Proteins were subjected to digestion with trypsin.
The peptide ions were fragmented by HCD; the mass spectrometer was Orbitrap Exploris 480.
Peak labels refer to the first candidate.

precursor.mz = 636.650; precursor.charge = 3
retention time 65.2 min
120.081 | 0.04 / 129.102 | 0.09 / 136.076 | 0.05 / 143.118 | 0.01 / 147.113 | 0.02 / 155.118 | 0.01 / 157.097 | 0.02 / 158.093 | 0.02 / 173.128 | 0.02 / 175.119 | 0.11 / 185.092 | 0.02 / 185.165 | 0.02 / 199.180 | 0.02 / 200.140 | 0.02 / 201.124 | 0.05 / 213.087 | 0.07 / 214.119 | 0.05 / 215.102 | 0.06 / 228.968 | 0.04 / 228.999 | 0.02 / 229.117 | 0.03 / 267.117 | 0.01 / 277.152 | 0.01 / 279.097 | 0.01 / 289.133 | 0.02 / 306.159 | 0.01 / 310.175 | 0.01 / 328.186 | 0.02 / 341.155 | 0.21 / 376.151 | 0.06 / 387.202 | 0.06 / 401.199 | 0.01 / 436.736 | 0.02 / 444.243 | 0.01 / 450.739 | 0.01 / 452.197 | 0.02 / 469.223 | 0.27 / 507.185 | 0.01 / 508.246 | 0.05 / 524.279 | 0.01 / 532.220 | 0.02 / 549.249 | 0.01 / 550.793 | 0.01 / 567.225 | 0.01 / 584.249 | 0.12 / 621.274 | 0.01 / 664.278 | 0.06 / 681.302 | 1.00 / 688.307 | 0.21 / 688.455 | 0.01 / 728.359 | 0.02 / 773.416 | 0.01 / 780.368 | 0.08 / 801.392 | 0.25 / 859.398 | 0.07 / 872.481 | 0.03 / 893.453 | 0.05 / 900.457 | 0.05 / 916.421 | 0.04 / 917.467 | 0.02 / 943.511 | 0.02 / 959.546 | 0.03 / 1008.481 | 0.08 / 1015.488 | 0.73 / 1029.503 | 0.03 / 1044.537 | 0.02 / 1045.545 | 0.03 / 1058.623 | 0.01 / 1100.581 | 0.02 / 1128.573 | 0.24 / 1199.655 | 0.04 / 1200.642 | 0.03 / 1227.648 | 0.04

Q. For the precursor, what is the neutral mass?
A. The expression (m/z − 1.00728) × 3 evaluates to 1906.928 Da.

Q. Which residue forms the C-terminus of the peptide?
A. Arginine (R)

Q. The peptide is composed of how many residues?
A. Peptide length = 16 residues.

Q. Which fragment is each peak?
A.
ion	m/z
y1	175.12
y2	306.16
y3	469.22
y4	584.25
y5	681.30
y5++	341.16
y6	780.37
y7	893.45
y8	1008.48
b2	157.10
b4	444.24
b6	688.31
b7	801.39
b7++	401.20
b8	900.46
b8++	450.74
b9	1015.49
b9++	508.25
b10	1128.57
b11	1227.65
y1-NH3	158.09
y2-NH3	289.13
y3-NH3	452.20
y4-NH3	567.23
y5-NH3	664.28
a2	129.10
a10	1100.58
PD-CO internal	185.09
DI-CO internal	201.12
PD internal	213.09
VD internal	215.10
DI internal	229.12
DY internal	279.10
DIV internal	328.19
PDY internal	376.15
MRED internal	532.22
imm Y	136.08

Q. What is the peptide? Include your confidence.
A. GVMREDIVDLVPDYMR
Estimated confidence: 0.99

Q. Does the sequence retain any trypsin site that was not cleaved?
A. Yes; the enzyme missed 1, after R4.

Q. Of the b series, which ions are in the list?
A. b2, b4, b6, b7, b8, b9, b10 and b11.